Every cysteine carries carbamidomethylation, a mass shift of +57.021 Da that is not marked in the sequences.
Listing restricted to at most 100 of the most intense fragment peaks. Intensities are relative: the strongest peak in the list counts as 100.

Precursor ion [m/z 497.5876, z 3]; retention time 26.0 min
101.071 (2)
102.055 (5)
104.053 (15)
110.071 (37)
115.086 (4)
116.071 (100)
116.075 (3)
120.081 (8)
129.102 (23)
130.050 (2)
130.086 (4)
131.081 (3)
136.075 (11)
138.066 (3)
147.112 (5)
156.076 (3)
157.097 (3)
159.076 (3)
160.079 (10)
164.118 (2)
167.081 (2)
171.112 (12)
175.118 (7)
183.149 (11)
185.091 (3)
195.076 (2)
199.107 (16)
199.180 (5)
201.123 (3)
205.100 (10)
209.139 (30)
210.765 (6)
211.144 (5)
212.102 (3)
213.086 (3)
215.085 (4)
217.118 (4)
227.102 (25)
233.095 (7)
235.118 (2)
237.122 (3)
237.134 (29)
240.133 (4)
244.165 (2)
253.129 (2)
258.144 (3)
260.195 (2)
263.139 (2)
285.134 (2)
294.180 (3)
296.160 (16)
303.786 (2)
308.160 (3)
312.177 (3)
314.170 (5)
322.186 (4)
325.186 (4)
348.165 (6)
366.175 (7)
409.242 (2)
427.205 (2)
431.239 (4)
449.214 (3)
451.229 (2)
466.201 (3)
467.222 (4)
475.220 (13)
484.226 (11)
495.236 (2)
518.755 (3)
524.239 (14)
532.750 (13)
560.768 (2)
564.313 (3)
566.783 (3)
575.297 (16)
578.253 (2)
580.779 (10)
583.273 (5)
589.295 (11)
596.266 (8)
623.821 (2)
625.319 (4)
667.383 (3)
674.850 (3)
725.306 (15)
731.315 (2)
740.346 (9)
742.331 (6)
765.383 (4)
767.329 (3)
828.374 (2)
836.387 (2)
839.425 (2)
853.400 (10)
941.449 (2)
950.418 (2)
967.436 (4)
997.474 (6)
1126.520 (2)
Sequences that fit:
- HVETEEKNPLPTP (99%)
Elemental formula: C65H103N17O23; Intensity explained: 56%; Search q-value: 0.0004; Protein: Microtubule-associated protein futsch-like (LOC116298974, A0A6P8ICI1); Protein positions: 174-186; Neutral mass: 1489.741 Da; Termini: one end was not made by the enzyme
Labelled peaks:
102.055,imm. E
110.071,imm. H
116.071,y1
183.149,PL-CO internal
199.107,y2-H2O
209.139,a2
211.144,PL internal
212.102,NP internal
217.118,y2
237.134,b2
240.133,EK-H2O internal
258.144,EK internal
296.160,y3-H2O
314.170,y3
325.186,NPL internal
348.165,b3-H2O
366.175,b3
409.242,y4-H2O
427.205,b7²⁺
449.214,b4-H2O
467.222,b4
475.220,b8-H2O²⁺
484.226,b8²⁺
524.239,b9-NH3²⁺
532.750,b9²⁺
578.253,b5-H2O
580.779,b10-NH3²⁺
589.295,b10²⁺
596.266,b5
725.306,b6
853.400,b7
950.418,b8-NH3
967.436,b8

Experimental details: The sample analysed here came from Actinia fragacea. Conditions of this sample: extract: SDT buffer protein extract, trypsin digest. Enzymatic digestion was performed using trypsin. Note that the data were acquired on Q Exactive HF with HCD fragmentation.